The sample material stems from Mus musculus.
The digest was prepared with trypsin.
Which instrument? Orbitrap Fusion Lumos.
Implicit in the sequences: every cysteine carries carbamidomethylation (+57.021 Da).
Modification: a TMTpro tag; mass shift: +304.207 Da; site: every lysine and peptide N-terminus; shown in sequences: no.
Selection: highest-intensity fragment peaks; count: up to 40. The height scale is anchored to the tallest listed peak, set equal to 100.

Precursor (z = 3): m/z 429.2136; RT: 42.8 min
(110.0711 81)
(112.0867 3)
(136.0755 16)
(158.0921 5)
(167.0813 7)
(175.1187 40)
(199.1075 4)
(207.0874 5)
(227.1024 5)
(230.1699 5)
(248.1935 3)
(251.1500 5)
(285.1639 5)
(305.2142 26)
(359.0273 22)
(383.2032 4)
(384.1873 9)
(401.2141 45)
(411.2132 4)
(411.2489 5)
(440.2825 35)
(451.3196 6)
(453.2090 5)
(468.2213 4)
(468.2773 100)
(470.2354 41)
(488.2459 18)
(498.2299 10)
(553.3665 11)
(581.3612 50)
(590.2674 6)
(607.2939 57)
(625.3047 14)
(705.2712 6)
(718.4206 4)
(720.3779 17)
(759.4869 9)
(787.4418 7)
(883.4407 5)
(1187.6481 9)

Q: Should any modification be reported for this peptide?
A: Yes (phosphorylation on S4).

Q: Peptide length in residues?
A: Residue count: 7.

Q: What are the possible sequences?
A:
#1 YLHS[Phospho]PER (firm, 99%)

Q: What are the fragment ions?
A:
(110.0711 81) immonium H
(112.0867 3) immonium R-NH3
(136.0755 16) immonium Y
(158.0921 5) y1-NH3
(167.0813 7) ?
(175.1187 40) y1
(199.1075 4) int. PE-CO
(207.0874 5) ?
(227.1024 5) int. PE
(230.1699 5) ?
(248.1935 3) ?
(251.1500 5) int. LH
(285.1639 5) ?
(305.2142 26) intact tag
(359.0273 22) ?
(383.2032 4) y3-H2O
(384.1873 9) y3-NH3
(401.2141 45) y3
(411.2132 4) ?
(411.2489 5) ?
(440.2825 35) a1
(451.3196 6) ?
(453.2090 5) ?
(468.2213 4) ?
(468.2773 100) b1
(470.2354 41) y4-H3PO4
(488.2459 18) ?
(498.2299 10) ?
(553.3665 11) a2
(581.3612 50) b2
(590.2674 6) ?
(607.2939 57) y5-H3PO4
(625.3047 14) ?
(705.2712 6) y5
(718.4206 4) b3
(720.3779 17) y6-H3PO4
(759.4869 9) ?
(787.4418 7) b4-H3PO4
(883.4407 5) ?
(1187.6481 9) ?

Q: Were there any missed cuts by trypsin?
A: No missed cleavages.

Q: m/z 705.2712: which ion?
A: m/z 705.2712: y5, the last 5 residues (HSPER), charge 1+.

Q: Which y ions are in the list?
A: y1, y3 and y5.